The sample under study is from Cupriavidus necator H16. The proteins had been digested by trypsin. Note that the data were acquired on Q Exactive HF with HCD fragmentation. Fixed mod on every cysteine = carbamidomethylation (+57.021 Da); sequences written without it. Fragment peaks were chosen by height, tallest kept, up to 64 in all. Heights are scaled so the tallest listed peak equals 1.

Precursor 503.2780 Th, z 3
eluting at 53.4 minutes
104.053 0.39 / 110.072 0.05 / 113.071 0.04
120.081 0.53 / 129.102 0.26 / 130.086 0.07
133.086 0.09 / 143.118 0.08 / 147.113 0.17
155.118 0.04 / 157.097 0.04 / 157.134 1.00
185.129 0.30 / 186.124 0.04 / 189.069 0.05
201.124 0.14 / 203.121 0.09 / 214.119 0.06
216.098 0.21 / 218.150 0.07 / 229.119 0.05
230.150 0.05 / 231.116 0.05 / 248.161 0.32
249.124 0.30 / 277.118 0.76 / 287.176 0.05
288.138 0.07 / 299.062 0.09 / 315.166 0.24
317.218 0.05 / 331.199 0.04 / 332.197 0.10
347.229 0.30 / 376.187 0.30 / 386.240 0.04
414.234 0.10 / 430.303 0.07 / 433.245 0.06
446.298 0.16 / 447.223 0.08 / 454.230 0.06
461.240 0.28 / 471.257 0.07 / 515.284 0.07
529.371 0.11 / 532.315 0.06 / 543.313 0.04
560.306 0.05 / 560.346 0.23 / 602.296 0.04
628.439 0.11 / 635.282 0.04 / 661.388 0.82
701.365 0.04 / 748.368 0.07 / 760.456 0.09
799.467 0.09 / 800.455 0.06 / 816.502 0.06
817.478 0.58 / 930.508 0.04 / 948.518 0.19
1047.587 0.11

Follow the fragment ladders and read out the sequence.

The precursor at m/z 503.2780, charge 3+, has a neutral mass of 1506.812 Da.

y ions, from the C-terminus, starting at water plus a proton (19.018):
y1 147.113: +128.095 = K
y2 248.161: +101.048 = T
y3 347.229: +99.068 = V
y4 446.298: +99.069 = V
y5 560.346: +114.048 = N
y6 661.388: +101.042 = T
y7 760.456: +99.068 = V
y8 817.478: +57.022 = G
y9 948.518: +131.040 = M
y10 1047.587: +99.069 = V
Taking the last y ion from MH+ leaves 460.23 = a stretch of undetermined residues

The b series goes from the N-terminus, and its starting value is a proton (1.007):
b2 185.129: +184.122 = possibly A + L/I
b3 332.197: +147.068 = F
b4 461.240: +129.043 = E
b5 560.306: +99.066 = V
b7 748.368: +188.062 = possibly G + M, or S + T

Result: [184.122 Da]FEVMGVTNVVTK, incomplete where a mass is shown.

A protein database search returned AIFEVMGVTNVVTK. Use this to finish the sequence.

Gap 184.122 -> AI (184.121)
The peptide's calculated mass is 1506.812 Da.

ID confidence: 0.99
Assignments:
immonium M: 104.053
immonium F: 120.081
y1-H2O: 129.102
y1-NH3: 130.086
y1: 147.113
int GV: 157.097
a2: 157.134
b2: 185.129
int NV-CO: 186.124
int MG: 189.069
int VT: 201.124
int VM-CO: 203.121
int NV: 214.119
int TN: 216.098
int EV: 229.119
y2-H2O: 230.150
int VM: 231.116
y2: 248.161
int FE-CO: 249.124
int FE: 277.118
int VMG: 288.138
int VTN: 315.166
y6 2+: 331.199
b3: 332.197
y3: 347.229
int FEV: 376.187
int VTNV: 414.234
a4: 433.245
y4: 446.298
b4: 461.240
a5: 532.315
y5-NH3: 543.313
b5: 560.306
y5: 560.346
y6: 661.388
b7: 748.368
y7: 760.456
y8-H2O: 799.467
y8-NH3: 800.455
y8: 817.478
y9-H2O: 930.508
y9: 948.518
y10: 1047.587